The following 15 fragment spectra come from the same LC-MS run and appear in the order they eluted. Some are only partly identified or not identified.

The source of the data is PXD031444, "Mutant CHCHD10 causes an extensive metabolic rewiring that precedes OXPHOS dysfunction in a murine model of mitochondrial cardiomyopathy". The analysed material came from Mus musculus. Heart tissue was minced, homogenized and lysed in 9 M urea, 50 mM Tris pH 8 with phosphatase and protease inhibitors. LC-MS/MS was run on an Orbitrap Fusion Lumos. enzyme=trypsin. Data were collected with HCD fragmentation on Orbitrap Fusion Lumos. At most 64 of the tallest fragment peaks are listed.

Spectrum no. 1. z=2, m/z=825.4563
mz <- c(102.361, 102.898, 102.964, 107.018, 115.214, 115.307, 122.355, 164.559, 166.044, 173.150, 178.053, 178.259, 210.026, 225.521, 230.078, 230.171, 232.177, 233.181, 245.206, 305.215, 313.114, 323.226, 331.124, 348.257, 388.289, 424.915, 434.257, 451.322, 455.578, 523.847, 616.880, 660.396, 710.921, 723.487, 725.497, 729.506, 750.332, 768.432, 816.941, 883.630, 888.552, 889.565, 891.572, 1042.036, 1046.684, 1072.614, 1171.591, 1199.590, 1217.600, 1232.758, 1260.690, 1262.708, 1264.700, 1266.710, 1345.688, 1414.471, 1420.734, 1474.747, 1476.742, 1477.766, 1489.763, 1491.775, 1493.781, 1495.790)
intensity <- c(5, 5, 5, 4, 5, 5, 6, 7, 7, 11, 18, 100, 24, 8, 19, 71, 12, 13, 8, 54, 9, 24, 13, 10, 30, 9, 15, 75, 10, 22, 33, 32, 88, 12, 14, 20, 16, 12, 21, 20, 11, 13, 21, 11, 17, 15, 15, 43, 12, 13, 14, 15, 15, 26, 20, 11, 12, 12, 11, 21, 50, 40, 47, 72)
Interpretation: NDTSGEYK[+304.2071]K[+304.2071]
Conf.: near certain, 99%
Elemental formula: C59[13C]14H118N14[15N]4O24
Annotated peaks:
  451.322 y(1)
  883.630 y(2)
  1046.684 y(3)
  1232.758 y(5)
  616.880 y(5) 2+
  660.396 y(6) 2+
  710.921 y(7) 2+
  768.432 y(8) 2+
  230.078 b(2)
  331.124 b(3)
  1199.590 b(8)
  313.114 b(3)-H2O
  1171.591 a(8)
  816.941 p-NH3 2+
  305.215 whole tag

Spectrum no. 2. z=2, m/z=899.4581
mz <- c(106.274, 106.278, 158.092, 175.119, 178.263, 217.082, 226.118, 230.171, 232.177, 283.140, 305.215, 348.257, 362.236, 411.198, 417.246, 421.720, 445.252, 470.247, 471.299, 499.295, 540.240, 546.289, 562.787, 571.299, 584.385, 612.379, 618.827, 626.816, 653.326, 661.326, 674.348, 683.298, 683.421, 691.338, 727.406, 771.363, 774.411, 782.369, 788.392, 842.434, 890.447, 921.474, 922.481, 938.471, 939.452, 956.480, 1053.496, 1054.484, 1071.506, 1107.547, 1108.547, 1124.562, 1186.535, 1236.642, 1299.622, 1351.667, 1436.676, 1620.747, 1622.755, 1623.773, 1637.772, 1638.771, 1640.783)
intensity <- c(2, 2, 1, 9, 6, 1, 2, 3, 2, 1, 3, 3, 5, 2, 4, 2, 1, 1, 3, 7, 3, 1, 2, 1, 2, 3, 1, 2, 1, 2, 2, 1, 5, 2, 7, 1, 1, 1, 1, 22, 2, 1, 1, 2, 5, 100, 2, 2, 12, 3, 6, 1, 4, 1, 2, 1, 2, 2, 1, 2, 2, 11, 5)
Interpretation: [+304.2071]-GHLDDPANQEIER
Conf.: near certain, 99%
Elemental formula: C69[13C]7H121N21[15N]2O27
Protein match: Aconitate hydratase, mitochondrial (Aco2, Q99KI0)
Organism: Mus musculus
Specificity: one end was not made by the enzyme
Annotated peaks:
  175.119 y(1)
  417.246 y(3)
  546.289 y(4)
  674.348 y(5)
  788.392 y(6)
  956.480 y(8)
  1071.506 y(9)
  1186.535 y(10)
  1299.622 y(11)
  1436.676 y(12)
  362.236 b(1)
  499.295 b(2)
  612.379 b(3)
  727.406 b(4)
  842.434 b(5)
  470.247 b(6) 2+
  1124.562 b(8)
  562.787 b(8) 2+
  626.816 b(9) 2+
  691.338 b(10) 2+
  158.092 y(1)-NH3
  771.363 y(6)-NH3
  938.471 y(8)-H2O
  939.452 y(8)-NH3
  1053.496 y(9)-H2O
  1054.484 y(9)-NH3
  921.474 b(6)-H2O
  1107.547 b(8)-NH3
  471.299 a(2)
  584.385 a(3)
  890.447 p-H2O 2+
  283.140 internal PAN
  411.198 internal PANQ
  540.240 internal PANQE
  653.326 internal PANQEI
  305.215 whole tag
  922.481 b(6)-H2O 13C

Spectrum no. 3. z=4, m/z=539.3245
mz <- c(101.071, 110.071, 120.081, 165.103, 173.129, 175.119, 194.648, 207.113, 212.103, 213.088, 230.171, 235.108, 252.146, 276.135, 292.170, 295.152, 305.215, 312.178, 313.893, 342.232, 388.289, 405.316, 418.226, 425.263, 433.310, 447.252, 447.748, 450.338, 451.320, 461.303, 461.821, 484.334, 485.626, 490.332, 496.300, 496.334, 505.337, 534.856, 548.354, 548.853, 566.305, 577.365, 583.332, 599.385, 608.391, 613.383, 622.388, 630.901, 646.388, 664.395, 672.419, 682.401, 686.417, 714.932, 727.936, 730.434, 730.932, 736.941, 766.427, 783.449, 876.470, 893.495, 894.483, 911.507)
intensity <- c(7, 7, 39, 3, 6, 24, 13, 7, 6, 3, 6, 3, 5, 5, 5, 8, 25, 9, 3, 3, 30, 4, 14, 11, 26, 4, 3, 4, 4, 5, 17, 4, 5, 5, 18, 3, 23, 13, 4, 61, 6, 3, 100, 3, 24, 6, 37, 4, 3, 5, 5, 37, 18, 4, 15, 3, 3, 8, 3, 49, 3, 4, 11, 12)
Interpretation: [+304.2071]-KK[+304.2071]GSSFQTVSALHR
Conf.: very likely, 95%
Elemental formula: C83[13C]14H162N24[15N]4O26
Annotated peaks:
  175.119 y(1)
  312.178 y(2)
  425.263 y(3)
  496.300 y(4)
  583.332 y(5)
  292.170 y(5) 2+
  682.401 y(6)
  783.449 y(7)
  911.507 y(8)
  433.310 b(1)
  461.821 b(3) 2+
  505.337 b(4) 2+
  548.853 b(5) 2+
  622.388 b(6) 2+
  686.417 b(7) 2+
  736.941 b(8) 2+
  295.152 y(2)-NH3
  566.305 y(5)-NH3
  664.395 y(6)-H2O
  766.427 y(7)-NH3
  893.495 y(8)-H2O
  894.483 y(8)-NH3
  447.252 y(8)-H2O 2+
  447.748 y(8)-NH3 2+
  496.334 b(4)-H2O 2+
  613.383 b(6)-H2O 2+
  727.936 b(8)-H2O 2+
  405.316 a(1)
  207.113 internal SF-CO
  235.108 internal SF
  276.135 internal FQ
  490.332 internal K[+304.2071]G
  577.365 internal K[+304.2071]GS
  101.071 immonium Q
  110.071 immonium H
  120.081 immonium F
  305.215 whole tag

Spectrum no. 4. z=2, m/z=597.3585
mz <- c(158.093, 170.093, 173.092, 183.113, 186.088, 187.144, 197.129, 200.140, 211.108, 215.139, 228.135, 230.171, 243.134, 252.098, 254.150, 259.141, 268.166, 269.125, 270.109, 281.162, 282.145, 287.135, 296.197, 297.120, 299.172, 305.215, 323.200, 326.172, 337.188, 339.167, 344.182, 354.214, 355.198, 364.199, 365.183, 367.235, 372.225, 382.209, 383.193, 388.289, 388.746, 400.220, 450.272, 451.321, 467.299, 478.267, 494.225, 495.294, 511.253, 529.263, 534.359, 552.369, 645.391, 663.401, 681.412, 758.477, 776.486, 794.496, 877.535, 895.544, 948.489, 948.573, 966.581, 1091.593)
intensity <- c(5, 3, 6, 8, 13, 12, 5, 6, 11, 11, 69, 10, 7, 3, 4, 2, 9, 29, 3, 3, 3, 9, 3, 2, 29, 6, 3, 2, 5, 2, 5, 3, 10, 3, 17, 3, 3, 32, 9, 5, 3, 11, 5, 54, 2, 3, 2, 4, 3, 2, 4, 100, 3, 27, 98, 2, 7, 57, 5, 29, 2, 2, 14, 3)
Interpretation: INATLETK[+304.2071]
Conf.: near certain, 99%
Elemental formula: C46[13C]7H93N11[15N]2O17
Annotated peaks:
  451.321 y(1)
  552.369 y(2)
  681.412 y(3)
  794.496 y(4)
  895.544 y(5)
  966.581 y(6)
  228.135 b(2)
  299.172 b(3)
  400.220 b(4)
  534.359 y(2)-H2O
  663.401 y(3)-H2O
  776.486 y(4)-H2O
  388.746 y(4)-H2O 2+
  877.535 y(5)-H2O
  948.573 y(6)-H2O
  211.108 b(2)-NH3
  281.162 b(3)-H2O
  282.145 b(3)-NH3
  382.209 b(4)-H2O
  383.193 b(4)-NH3
  495.294 b(5)-H2O
  200.140 a(2)
  372.225 a(4)
  158.093 internal NA-CO
  173.092 internal AT
  186.088 internal NA
  187.144 internal TL-CO
  197.129 internal TL-H2O
  215.139 internal TL
  243.134 internal LE
  269.125 internal NAT-H2O
  287.135 internal NAT
  326.172 internal TLE-H2O
  344.182 internal TLE
  305.215 whole tag

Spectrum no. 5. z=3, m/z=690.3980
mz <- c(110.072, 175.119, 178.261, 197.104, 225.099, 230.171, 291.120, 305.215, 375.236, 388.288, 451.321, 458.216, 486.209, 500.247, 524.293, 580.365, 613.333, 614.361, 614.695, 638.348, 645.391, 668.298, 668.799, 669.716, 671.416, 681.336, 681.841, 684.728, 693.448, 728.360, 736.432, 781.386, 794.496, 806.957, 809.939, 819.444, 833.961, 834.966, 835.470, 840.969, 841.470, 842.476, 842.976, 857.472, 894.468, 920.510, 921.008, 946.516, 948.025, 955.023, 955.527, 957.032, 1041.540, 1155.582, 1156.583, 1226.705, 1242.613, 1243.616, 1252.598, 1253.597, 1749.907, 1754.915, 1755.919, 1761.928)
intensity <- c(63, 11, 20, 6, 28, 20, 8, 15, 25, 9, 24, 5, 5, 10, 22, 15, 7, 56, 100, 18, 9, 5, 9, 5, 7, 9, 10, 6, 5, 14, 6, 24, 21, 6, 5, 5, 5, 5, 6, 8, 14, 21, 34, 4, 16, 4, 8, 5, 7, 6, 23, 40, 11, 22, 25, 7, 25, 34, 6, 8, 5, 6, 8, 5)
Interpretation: LDLRDDK[+304.2071]DTIEK[+304.2071]
Conf.: very likely, 85%
Elemental formula: C77[13C]14H155N19[15N]4O30
Annotated peaks:
  451.321 y(1)
  580.365 y(2)
  693.448 y(3)
  794.496 y(4)
  671.416 y(6) 2+
  614.361 y(10) 3+
  613.333 b(5)
  728.360 b(6)
  638.348 b(8) 2+
  809.939 b(11) 2+
  684.728 p-NH3 3+
  305.215 whole tag
  614.695 y(10) 3+ 13C

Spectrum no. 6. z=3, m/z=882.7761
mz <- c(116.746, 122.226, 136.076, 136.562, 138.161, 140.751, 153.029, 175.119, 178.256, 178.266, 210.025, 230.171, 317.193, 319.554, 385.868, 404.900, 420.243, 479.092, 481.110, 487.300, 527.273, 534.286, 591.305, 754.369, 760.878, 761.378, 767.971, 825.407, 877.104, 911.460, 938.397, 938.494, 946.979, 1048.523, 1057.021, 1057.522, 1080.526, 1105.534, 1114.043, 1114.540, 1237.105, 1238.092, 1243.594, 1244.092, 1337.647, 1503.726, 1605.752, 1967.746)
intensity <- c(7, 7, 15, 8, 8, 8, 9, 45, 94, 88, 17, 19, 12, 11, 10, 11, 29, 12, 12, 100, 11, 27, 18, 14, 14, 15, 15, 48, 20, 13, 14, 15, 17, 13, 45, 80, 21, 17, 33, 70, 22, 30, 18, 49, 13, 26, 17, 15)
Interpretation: [+304.2071]-N[+0.9840]NGYAISTPTSEQYRGDGIAAR
Conf.: likely, 70%
Could also be: [+304.2071]-NN[+0.9840]GYAISTPTSEQYRGDGIAAR, long shot, 20%
Protein match: 2-oxoisovalerate dehydrogenase subunit alpha, mitochondrial (Bckdha, P50136)
Organism: Mus musculus
Annotated peaks under the best match:
  175.119 y(1)
  317.193 y(3)
  487.300 y(5)
  760.878 y(14) 2+
  911.460 y(17) 2+
  946.979 y(18) 2+
  1057.021 y(20) 2+
  1114.043 y(21) 2+
  420.243 b(1)
  534.286 b(2)
  591.305 b(3)
  754.369 b(4)
  825.407 b(5)
  938.494 b(6)
  1503.726 y(14)-NH3
  1105.534 y(21)-NH3 2+
  877.104 p-NH3 3+
  136.076 immonium Y
  761.378 y(14) 2+ 13C
  1057.522 y(20) 2+ 13C
  1114.540 y(21) 2+ 13C

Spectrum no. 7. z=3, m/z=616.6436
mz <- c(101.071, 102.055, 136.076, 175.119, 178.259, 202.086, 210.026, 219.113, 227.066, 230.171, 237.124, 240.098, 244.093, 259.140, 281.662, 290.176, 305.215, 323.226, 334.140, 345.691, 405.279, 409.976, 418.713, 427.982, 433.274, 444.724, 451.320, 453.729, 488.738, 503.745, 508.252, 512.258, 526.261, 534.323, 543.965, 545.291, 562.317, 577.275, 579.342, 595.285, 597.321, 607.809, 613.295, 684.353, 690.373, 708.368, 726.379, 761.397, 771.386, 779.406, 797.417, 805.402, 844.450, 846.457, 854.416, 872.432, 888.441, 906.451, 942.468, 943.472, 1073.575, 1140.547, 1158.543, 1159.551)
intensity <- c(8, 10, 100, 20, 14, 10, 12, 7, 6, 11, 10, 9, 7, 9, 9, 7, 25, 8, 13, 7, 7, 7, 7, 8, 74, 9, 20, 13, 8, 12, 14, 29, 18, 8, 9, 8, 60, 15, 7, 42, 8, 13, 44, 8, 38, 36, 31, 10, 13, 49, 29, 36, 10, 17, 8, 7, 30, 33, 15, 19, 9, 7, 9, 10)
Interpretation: none found

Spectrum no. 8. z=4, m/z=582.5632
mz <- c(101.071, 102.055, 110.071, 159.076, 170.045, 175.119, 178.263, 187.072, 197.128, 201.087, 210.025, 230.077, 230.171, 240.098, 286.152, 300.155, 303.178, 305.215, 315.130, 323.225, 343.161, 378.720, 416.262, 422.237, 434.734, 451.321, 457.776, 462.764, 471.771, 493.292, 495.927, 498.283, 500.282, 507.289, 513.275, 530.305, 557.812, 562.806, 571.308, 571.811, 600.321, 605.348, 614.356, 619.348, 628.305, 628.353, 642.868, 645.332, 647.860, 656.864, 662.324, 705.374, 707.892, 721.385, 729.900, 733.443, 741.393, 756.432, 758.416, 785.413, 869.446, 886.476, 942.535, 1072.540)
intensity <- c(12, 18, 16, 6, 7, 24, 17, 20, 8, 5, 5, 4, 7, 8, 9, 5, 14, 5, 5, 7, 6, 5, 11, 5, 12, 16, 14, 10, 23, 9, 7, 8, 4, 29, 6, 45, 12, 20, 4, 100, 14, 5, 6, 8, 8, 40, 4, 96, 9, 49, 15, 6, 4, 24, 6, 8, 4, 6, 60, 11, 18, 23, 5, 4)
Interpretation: K[+304.2071]HADSVAELGEQIDNLQR
Conf.: toss-up, 55%
Could also be: [+304.2071]-KHADSVAELGEQIDNLQR, toss-up, 40%
Annotated peaks under the best match:
  175.119 y(1)
  303.178 y(2)
  416.262 y(3)
  530.305 y(4)
  645.332 y(5)
  758.416 y(6)
  886.476 y(7)
  1072.540 y(9)
  756.432 b(4)
  378.720 b(4) 2+
  422.237 b(5) 2+
  942.535 b(6)
  471.771 b(6) 2+
  507.289 b(7) 2+
  571.811 b(8) 2+
  628.353 b(9) 2+
  656.864 b(10) 2+
  721.385 b(11) 2+
  785.413 b(12) 2+
  286.152 y(2)-NH3
  513.275 y(4)-NH3
  628.305 y(5)-NH3
  741.393 y(6)-NH3
  869.446 y(7)-NH3
  434.734 y(7)-H2O 2+
  462.764 b(6)-H2O 2+
  498.283 b(7)-H2O 2+
  562.806 b(8)-H2O 2+
  619.348 b(9)-H2O 2+
  647.860 b(10)-H2O 2+
  159.076 internal AD-CO
  187.072 internal AD
  201.087 internal AE
  230.077 internal DN
  300.155 internal VAE
  315.130 internal GEQ
  343.161 internal IDN
  101.071 immonium Q
  102.055 immonium E
  110.071 immonium H
  305.215 whole tag

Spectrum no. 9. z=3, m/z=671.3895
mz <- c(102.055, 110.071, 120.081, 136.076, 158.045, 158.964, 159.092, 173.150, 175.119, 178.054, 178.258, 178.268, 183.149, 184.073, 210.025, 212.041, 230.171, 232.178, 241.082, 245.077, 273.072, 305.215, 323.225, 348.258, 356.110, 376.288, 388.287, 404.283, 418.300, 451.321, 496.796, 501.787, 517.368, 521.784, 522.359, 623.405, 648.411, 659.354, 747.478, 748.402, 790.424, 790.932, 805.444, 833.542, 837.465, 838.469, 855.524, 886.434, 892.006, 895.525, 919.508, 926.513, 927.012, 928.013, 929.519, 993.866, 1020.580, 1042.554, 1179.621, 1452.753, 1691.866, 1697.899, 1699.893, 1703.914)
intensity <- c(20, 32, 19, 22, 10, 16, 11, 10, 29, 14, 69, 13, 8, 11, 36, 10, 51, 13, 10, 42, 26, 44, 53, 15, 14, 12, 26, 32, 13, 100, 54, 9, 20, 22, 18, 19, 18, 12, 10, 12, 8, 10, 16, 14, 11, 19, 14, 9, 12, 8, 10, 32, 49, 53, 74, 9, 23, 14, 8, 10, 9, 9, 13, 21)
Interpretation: [+304.2071]-VIMVTGDHPITAK[+304.2071] + a sodium ion in place of a proton (+21.982 Da) (site open)
Conf.: very likely, 90%
Annotated peaks:
  451.321 y(1)
  522.359 y(2)
  623.405 y(3)
  833.542 y(5)
  748.402 y(11) 2+
  404.283 b(1)
  517.368 b(2)
  648.411 b(3)
  747.478 b(4)
  1042.554 b(7)
  1179.621 b(8)
  376.288 a(1)
  110.071 immonium H
  305.215 whole tag

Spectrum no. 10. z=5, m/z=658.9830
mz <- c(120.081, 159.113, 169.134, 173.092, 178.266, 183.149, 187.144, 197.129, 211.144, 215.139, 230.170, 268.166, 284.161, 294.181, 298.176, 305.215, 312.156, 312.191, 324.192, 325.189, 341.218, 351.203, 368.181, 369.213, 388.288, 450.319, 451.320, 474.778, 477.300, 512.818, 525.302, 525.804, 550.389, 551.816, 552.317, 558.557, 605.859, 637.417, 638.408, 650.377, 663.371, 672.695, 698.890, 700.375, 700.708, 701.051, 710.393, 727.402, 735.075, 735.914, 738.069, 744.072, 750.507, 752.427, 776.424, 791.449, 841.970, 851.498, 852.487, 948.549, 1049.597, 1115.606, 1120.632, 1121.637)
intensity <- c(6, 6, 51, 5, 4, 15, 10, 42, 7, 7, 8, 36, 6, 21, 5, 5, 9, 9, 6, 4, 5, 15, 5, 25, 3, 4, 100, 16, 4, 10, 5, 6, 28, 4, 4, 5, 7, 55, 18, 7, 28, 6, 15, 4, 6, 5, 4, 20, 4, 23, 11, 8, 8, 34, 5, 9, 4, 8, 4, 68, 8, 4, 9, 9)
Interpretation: SK[+304.2071]EAWDAGK[+304.2071]FASEITPITISVK[+304.2071]
Conf.: very likely, 90%
Elemental formula: C132[13C]21H247N29[15N]6O43
Protein match: Acetyl-CoA acetyltransferase, mitochondrial (Acat1, Q8QZT1)
Organism: Mus musculus
Annotated peaks:
  451.320 y(1)
  550.389 y(2)
  637.417 y(3)
  750.507 y(4)
  791.449 b(9) 2+
  672.695 b(13) 3+
  710.393 b(14) 3+
  1115.606 b(15) 2+
  744.072 b(15) 3+
  776.424 b(16) 3+
  294.181 internal ITP-H2O
  312.191 internal ITP
  120.081 immonium F
  305.215 whole tag

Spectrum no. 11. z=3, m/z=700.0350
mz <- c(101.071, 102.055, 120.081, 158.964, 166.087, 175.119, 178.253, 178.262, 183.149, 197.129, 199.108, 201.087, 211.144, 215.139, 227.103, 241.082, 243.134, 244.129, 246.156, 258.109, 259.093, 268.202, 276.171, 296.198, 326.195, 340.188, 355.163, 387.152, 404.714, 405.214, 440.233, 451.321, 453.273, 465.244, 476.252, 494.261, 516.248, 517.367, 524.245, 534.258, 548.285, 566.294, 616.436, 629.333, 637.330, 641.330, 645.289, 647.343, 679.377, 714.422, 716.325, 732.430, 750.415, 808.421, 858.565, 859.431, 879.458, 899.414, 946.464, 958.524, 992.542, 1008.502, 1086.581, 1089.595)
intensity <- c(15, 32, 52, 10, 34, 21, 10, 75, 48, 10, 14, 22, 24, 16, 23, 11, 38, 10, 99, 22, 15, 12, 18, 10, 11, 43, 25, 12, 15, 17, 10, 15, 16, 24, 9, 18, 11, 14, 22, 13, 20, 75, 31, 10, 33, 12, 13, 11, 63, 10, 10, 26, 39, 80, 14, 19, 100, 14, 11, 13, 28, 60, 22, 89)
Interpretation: [+304.2071]-C[+57.0215]TIEAEPLEIIYDAR selected as M+1
Conf.: near certain, 99%
Elemental formula: C86[13C]7H150N20[15N]2O30S
Protein match: Intermembrane lipid transfer protein VPS13A (Vps13a, Q5H8C4)
Organism: Mus musculus
Annotated peaks:
  175.119 y(1)
  246.156 y(2)
  524.245 y(4)
  637.330 y(5)
  750.415 y(6)
  440.233 y(7) 2+
  992.542 y(8)
  1089.595 y(9)
  465.244 b(1)
  566.294 b(2)
  679.377 b(3)
  808.421 b(4)
  879.458 b(5)
  1008.502 b(6)
  548.285 b(2)-H2O
  183.149 internal PL-CO
  197.129 internal TI-H2O
  199.108 internal EP-CO
  201.087 internal EA
  211.144 internal PL
  215.139 internal TI
  227.103 internal EP
  243.134 internal IE
  340.188 internal EPL
  453.273 internal PLEI
  102.055 immonium E

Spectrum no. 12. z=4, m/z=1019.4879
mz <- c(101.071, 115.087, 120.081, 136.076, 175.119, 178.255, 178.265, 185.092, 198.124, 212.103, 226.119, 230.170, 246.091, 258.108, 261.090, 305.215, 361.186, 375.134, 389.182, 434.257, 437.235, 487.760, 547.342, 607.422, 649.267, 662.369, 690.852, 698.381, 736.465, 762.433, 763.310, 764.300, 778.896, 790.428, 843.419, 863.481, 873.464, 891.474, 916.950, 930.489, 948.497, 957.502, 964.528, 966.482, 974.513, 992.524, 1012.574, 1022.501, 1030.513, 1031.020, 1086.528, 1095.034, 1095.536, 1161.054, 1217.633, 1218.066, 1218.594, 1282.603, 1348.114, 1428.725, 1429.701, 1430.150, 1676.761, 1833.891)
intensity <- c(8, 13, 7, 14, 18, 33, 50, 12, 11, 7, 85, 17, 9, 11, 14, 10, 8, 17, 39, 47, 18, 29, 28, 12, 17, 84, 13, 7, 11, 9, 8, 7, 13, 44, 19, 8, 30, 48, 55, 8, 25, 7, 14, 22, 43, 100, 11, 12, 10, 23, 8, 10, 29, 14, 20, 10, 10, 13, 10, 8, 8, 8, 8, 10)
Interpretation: [+304.2071]-ELDQTTPQYMENMEQ[+0.9840]VFEQC[+57.0215]QQFEEK[+304.2071]R
Conf.: long shot, 35%
Could also be: [+304.2071]-ELDQTTPQYMEN[+0.9840]MEQVFEQC[+57.0215]QQFEEK[+304.2071]R, long shot, 35%; [+304.2071]-ELDQTTPQYMENMEQVFEQC[+57.0215]QQFEEK[+304.2071]R selected as M+1, long shot, 25%
Protein match: Protein kinase C and casein kinase substrate in neurons protein 2 (Pacsin2, Q9WVE8)
Organism: Mus musculus
Annotated peaks under the best match:
  175.119 y(1)
  607.422 y(2)
  736.465 y(3)
  1012.574 y(5)
  1428.725 y(8)
  778.896 y(9) 2+
  843.419 y(10) 2+
  916.950 y(11) 2+
  966.482 y(12) 2+
  1095.536 y(14) 2+
  1161.054 y(15) 2+
  1218.066 y(16) 2+
  1282.603 y(17) 2+
  1348.114 y(18) 2+
  434.257 b(1)
  547.342 b(2)
  662.369 b(3)
  790.428 b(4)
  891.474 b(5)
  992.524 b(6)
  1217.633 b(8)
  1022.501 y(13)-NH3 2+
  1086.528 y(14)-H2O 2+
  873.464 b(5)-H2O
  974.513 b(6)-H2O
  762.433 a(4)
  863.481 a(5)
  964.528 a(6)
  198.124 internal PQ-CO
  226.119 internal PQ
  246.091 internal NM
  258.108 internal EQ
  261.090 internal ME
  375.134 internal MEN
  389.182 internal PQY
  649.267 internal PQYME
  763.310 internal PQYMEN
  101.071 immonium Q
  120.081 immonium F
  136.076 immonium Y
  305.215 whole tag

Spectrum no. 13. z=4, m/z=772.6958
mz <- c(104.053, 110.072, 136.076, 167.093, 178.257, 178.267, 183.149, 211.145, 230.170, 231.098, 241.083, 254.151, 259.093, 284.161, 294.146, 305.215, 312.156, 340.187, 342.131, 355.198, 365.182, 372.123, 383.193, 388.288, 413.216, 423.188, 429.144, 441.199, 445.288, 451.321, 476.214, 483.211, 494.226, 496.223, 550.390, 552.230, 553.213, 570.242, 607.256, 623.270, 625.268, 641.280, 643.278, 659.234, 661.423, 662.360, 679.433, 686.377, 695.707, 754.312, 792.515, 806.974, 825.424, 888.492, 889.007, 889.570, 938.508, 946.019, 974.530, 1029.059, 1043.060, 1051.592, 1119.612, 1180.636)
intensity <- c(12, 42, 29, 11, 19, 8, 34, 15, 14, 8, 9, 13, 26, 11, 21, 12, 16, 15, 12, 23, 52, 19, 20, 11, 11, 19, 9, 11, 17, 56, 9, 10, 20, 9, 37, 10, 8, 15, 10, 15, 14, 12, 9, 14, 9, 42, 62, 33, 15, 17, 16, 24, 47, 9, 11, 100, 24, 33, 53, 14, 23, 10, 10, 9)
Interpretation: [+304.2071]-GWNYILEK[+304.2071]YDGHLPIEVK[+304.2071] selected as M+1
Conf.: near certain, 99%
Elemental formula: C127[13C]21H227N27[15N]6O37
Protein match: Nicotinamide phosphoribosyltransferase (Nampt, Q99KQ4)
Organism: Mus musculus
Annotated peaks:
  451.321 y(1)
  550.390 y(2)
  679.433 y(3)
  792.515 y(4)
  889.570 y(5)
  445.288 y(5) 2+
  662.360 b(3)
  825.424 b(4)
  938.508 b(5)
  1051.592 b(6)
  1180.636 b(7)
  806.974 b(8) 2+
  946.019 b(10) 2+
  974.530 b(11) 2+
  1043.060 b(12) 2+
  695.707 b(12) 3+
  661.423 y(3)-H2O
  183.149 internal LP-CO
  211.145 internal LP
  340.187 internal PIE
  110.072 immonium H
  136.076 immonium Y
  305.215 whole tag

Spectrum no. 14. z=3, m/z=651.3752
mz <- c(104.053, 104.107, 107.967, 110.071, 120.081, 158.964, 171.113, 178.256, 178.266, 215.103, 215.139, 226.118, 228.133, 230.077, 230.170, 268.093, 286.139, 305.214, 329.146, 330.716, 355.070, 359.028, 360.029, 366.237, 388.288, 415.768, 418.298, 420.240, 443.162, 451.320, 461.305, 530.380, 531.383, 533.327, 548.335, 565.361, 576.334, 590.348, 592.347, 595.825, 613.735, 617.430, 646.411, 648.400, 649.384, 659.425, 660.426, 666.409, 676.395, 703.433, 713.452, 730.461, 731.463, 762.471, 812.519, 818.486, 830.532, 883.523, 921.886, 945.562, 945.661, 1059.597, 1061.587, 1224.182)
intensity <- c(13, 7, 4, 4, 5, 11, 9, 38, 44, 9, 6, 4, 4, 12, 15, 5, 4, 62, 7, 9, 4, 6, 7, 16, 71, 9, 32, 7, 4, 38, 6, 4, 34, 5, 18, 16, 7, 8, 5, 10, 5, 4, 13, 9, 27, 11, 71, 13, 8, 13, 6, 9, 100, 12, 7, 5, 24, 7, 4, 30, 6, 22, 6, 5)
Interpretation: unassigned

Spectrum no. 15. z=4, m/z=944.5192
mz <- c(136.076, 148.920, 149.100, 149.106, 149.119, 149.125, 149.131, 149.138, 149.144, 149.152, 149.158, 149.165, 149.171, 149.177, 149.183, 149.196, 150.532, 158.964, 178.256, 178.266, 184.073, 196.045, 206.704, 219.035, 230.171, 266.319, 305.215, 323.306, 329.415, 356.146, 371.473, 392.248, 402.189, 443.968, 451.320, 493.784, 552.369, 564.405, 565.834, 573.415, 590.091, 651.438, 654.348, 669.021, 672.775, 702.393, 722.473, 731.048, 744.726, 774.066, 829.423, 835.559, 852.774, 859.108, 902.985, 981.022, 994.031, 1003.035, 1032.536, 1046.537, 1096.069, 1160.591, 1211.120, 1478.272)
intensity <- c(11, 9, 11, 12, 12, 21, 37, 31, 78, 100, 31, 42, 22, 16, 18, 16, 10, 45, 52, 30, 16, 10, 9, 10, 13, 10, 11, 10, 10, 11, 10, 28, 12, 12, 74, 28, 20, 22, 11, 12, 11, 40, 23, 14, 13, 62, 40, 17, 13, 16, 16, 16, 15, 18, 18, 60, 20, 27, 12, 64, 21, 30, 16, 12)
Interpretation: DTLK[+304.2071]RPDSSVPSSGTAGMVETTAYALLASLK[+304.2071]
Conf.: very likely, 90%
Elemental formula: C152[13C]14H278N38[15N]4O54S
Protein match: Complement C5 (C5, P06684)
Organism: Mus musculus
Annotated peaks:
  451.320 y(1)
  564.405 y(2)
  651.438 y(3)
  722.473 y(4)
  835.559 y(5)
  565.834 b(7) 2+
  702.393 b(10) 2+
  981.022 b(17) 2+
  654.348 b(17) 3+
  1046.537 b(18) 2+
  1096.069 b(19) 2+
  731.048 b(19) 3+
  1160.591 b(20) 2+
  774.066 b(20) 3+
  1211.120 b(21) 2+
  136.076 immonium Y
  305.215 whole tag